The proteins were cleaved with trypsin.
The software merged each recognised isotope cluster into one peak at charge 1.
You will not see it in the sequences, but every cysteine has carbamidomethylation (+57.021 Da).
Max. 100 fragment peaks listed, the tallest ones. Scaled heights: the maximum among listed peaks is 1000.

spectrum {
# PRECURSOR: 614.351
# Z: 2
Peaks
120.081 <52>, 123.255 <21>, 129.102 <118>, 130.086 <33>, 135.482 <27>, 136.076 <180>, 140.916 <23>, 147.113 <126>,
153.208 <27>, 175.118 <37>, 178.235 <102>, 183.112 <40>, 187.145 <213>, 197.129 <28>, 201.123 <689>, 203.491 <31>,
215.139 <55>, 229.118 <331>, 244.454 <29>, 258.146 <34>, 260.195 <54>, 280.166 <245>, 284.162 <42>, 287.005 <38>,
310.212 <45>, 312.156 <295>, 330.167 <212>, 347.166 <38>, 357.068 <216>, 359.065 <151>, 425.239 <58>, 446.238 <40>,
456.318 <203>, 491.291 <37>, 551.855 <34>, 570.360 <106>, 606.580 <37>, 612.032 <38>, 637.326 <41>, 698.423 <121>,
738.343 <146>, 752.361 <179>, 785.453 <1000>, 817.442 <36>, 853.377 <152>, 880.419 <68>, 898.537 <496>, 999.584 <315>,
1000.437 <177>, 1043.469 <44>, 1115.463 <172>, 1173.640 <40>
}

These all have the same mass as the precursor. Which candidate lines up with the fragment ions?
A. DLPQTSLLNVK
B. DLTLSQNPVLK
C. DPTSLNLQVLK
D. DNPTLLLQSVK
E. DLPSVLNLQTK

B. Matched ions (b and y): 3 for A, 10 for B, 2 for C, 1 for D and 3 for E.

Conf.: 0.99
What each peak is: y1-H2O+ (129.102), y1-NH3+ (130.086), y1+ (147.113), internal LT-CO (187.145), internal PV (197.129), a2+ (201.123), internal LT (215.139), b2+ (229.118), y2+ (260.195), internal PVL (310.212), b3-H2O+ (312.156), b3+ (330.167), b4-H2O+ (425.239), y4+ (456.318), y9-H2O++ (491.291), y5+ (570.360), y6+ (698.423), y7+ (785.453), y8+ (898.537), y9+ (999.584)